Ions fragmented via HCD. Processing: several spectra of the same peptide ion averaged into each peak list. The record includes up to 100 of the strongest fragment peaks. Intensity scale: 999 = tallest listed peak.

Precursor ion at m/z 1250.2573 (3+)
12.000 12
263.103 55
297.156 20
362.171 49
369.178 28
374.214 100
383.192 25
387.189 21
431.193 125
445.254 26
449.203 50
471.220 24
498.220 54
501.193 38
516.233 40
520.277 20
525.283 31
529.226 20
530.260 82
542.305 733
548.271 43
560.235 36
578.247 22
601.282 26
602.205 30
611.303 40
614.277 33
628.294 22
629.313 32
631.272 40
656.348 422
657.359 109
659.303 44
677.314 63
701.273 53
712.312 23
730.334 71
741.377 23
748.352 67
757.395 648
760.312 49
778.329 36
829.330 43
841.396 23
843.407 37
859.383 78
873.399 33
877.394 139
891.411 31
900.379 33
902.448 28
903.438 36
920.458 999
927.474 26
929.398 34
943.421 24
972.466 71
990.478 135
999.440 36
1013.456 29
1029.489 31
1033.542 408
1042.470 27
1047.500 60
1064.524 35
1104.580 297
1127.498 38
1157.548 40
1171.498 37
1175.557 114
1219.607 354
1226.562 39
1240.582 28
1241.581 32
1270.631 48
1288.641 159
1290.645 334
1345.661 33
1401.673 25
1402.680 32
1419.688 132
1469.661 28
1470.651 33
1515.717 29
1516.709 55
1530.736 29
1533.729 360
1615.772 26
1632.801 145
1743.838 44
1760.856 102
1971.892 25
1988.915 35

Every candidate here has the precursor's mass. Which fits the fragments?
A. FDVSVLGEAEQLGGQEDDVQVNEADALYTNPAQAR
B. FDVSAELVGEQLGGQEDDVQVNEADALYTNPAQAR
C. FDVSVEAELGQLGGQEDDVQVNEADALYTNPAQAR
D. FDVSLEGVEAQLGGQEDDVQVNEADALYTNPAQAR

C fits best. Matching b and y ions: 26 for A, 25 for B, 30 for C and 26 for D.

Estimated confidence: almost certain
What each peak is:
b2+ 263.103
int PAQ 297.156
b3+ 362.171
y3+ 374.214
int SVEA 387.189
b4-H2O+ 431.193
y4+ 445.254
b4+ 449.203
int QVNE 471.220
a5+ 520.277
y5-NH3+ 525.283
b5-H2O+ 530.260
y5+ 542.305
b5+ 548.271
y6+ 656.348
y6+ iso1 657.359
b6-H2O+ 659.303
b6+ 677.314
b7-H2O+ 730.334
b7+ 748.352
y7+ 757.395
b8-H2O+ 859.383
b8+ 877.394
y8-H2O+ 902.448
y8-NH3+ 903.438
y8+ 920.458
b9-H2O+ 972.466
b9+ 990.478
b10-H2O+ 1029.489
y9+ 1033.542
b10+ 1047.500
y10+ 1104.580
b11-H2O+ 1157.548
b11+ 1175.557
y11+ 1219.607
b12-H2O+ 1270.631
b12+ 1288.641
y12+ 1290.645
b13+ 1345.661
y13-H2O+ 1401.673
b14+ 1402.680
y13+ 1419.688
y14-H2O+ 1515.717
y14-NH3+ 1516.709
b15+ 1530.736
y14+ 1533.729
y15-NH3+ 1615.772
y15+ 1632.801
y33++ 1743.838
y16+ 1760.856
b19-NH3+ 1971.892
b19+ 1988.915